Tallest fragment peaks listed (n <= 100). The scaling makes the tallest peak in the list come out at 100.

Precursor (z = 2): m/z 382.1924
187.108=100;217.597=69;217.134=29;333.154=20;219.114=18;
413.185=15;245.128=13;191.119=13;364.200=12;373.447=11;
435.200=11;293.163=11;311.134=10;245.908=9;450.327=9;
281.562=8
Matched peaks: 187.108 y2+, 219.114 b2+, 333.154 b3+, 413.185 b4-NH3+, 191.119 a2+, 217.134 int(PF-CO), 245.128 int(PF)
Peptide: FANPFPA - strong
Taxon: Homo sapiens
Neutral mass: 762.370 Da
Termini: one end was not made by the enzyme

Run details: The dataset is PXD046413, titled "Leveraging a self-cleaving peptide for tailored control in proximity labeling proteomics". Biological source: Homo sapiens. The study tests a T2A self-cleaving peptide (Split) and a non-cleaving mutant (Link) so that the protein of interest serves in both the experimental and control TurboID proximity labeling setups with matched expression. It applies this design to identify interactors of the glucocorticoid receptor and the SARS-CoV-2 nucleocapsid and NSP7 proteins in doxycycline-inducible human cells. Recorded for this sample: material: cells; extract: streptavidin pull-down of biotinylated proteins. Digested with trypsin. Tandem mass spectra were obtained on Q Exactive HF. The peak lists were processed by MaxQuant, which moves fragments of known charge to their 1+ m/z.